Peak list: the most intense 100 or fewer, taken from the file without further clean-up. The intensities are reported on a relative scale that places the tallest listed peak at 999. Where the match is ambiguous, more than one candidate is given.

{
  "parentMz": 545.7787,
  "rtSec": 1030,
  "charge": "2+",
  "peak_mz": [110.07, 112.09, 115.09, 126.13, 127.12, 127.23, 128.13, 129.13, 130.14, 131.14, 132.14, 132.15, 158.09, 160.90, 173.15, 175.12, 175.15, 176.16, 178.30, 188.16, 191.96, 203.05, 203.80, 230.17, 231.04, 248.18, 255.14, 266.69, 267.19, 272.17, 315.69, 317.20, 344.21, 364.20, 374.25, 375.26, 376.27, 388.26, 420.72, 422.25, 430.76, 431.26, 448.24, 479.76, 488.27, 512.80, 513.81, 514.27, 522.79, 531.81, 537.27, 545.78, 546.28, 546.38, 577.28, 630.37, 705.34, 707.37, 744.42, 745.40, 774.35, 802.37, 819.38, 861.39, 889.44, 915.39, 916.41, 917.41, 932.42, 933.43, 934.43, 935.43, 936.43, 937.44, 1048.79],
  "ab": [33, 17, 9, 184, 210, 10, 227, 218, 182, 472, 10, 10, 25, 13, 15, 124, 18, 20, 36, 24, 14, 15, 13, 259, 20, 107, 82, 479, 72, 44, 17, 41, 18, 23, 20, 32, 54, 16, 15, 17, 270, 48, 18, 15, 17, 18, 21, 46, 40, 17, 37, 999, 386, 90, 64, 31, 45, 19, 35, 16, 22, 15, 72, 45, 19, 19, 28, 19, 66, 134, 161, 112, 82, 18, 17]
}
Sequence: (+229.16)-SMEQNPR - 99%
Chemical formula: C41[13C]4H76N13[15N]O15S | Monoisotopic mass: 1089.5440 Da | Intensity explained: 60% | Source protein: Myb-binding protein 1A (Mybbp1a, Q7TPV4) | Residues: 625-631 | Protein's organism: Mus musculus | Neutral mass: 1089.543 Da
Peak assignments:
m/z 112.09: imm. R-17
m/z 126.13: reporter
m/z 127.12: reporter
m/z 128.13: reporter
m/z 129.13: reporter
m/z 130.14: reporter
m/z 131.14: reporter
m/z 132.14: reporter 13C
m/z 158.09: y1-17
m/z 175.12: y1
m/z 230.17: intact tag
m/z 255.14: y2-17
m/z 272.17: y2
m/z 317.20: b1
m/z 448.24: b2
m/z 514.27: y4
m/z 545.78: prec(2+)
m/z 546.28: prec(2+) 13C
m/z 577.28: b3
m/z 705.34: b4
m/z 774.35: y6
m/z 819.38: b5

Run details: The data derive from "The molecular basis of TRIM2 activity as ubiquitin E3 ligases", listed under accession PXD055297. The study covers Homo sapiens and Mus musculus. Recorded for this sample: method: TMT isobaric labelling, high pH reversed-phase fractionation, nanoLC-MS/MS DDA; fraction: fraction 3. Cleaved with trypsin. Acquired with HCD fragmentation.